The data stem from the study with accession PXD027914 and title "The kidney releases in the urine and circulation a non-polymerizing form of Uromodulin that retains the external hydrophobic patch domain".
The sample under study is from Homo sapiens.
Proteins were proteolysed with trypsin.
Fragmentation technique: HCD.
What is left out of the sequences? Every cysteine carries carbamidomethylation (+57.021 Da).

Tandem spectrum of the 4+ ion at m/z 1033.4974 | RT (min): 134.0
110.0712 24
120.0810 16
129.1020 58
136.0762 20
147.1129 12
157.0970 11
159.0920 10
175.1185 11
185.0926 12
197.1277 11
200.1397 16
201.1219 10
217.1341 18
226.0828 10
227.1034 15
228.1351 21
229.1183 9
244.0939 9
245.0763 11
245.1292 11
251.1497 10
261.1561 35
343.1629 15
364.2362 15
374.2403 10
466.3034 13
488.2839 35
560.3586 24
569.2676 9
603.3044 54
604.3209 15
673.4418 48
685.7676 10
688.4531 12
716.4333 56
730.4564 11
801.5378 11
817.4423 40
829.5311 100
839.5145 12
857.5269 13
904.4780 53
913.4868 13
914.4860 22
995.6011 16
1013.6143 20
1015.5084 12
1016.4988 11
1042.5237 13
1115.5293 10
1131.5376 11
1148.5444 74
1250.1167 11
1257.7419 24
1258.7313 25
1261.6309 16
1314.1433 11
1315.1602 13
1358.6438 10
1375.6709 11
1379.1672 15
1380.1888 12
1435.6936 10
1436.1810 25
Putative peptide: GVPVLHLIPSPFPEVWHTM[+15.9949]DDNEENLDESTIDNLNK
Chance of being right: 99%
Modified residues: oxidation on M19; Calculated monoisotopic mass: 4129.9579 Da; Mass error: +0.6 ppm; Matched intensity: 73%; Bond coverage: 17 of 35; Protein match: Glutaminyl-peptide cyclotransferase (QPCT, Q16769); Residues: 314-349; Protein's organism: Homo sapiens; Measured neutral mass: 4129.960 Da
Fragment ions:
110.0712 24 H immonium
120.0810 16 F immonium
129.1020 58 a2
136.0762 20 n/a
147.1129 12 y1
157.0970 11 b2
159.0920 10 W immonium
175.1185 11 n/a
185.0926 12 internal PS
197.1277 11 internal VP
200.1397 16 internal NL-CO
201.1219 10 internal EV-CO
217.1341 18 internal PF-CO
226.0828 10 internal NE-H2O
227.1034 15 internal PE
228.1351 21 internal NL
229.1183 9 internal EV
244.0939 9 internal NE
245.0763 11 internal DE
245.1292 11 internal PF
251.1497 10 internal LH
261.1561 35 y2
343.1629 15 internal NLD
364.2362 15 internal LHL
374.2403 10 y3
466.3034 13 b5
488.2839 35 y4
560.3586 24 internal PVLHL
569.2676 9 n/a
603.3044 54 y5
604.3209 15 n/a
673.4418 48 internal PVLHLI
685.7676 10 n/a
688.4531 12 n/a
716.4333 56 n/a
730.4564 11 n/a
801.5378 11 a8
817.4423 40 y7
829.5311 100 b8
839.5145 12 n/a
857.5269 13 n/a
904.4780 53 y8
913.4868 13 n/a
914.4860 22 n/a
995.6011 16 b10-H2O
1013.6143 20 b10
1015.5084 12 y9-H2O
1016.4988 11 y9-NH3
1042.5237 13 n/a
1115.5293 10 n/a
1131.5376 11 n/a
1148.5444 74 y10
1250.1167 11 n/a
1257.7419 24 b12
1258.7313 25 n/a
1261.6309 16 y11
1314.1433 11 b23^2+
1315.1602 13 n/a
1358.6438 10 y35^3+
1375.6709 11 y12
1379.1672 15 n/a
1380.1888 12 n/a
1435.6936 10 n/a
1436.1810 25 n/a